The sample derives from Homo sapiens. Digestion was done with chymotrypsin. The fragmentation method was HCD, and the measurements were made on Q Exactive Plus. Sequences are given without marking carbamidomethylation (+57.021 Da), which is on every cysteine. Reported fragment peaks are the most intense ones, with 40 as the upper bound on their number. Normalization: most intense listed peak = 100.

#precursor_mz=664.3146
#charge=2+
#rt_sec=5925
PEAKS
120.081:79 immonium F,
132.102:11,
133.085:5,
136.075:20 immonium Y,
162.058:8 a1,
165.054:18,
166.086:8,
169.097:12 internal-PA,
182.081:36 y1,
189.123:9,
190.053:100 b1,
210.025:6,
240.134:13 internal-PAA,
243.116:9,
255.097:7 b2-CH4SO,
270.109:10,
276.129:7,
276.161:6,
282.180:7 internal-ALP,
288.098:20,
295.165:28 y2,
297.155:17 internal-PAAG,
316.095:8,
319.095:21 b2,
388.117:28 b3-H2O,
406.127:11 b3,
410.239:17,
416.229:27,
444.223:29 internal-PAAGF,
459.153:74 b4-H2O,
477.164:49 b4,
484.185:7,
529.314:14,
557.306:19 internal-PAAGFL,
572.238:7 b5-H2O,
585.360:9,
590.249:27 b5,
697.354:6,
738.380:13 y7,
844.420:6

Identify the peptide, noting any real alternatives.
{"[+42.0106]-M[+15.9949]ESALPAAGFLY": "confident, 99%"}

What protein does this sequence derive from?
Very-long-chain 3-oxoacyl-CoA reductase (HSD17B12, Q53GQ0), residues 1 to 12.

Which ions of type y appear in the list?
y1, y2 and y7.

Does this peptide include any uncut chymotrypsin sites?
The peptide has 2, after F10 and L11.

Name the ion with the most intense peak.
The annotation at m/z 190.053 is b1, which stands for the first residue (M), charge 1+.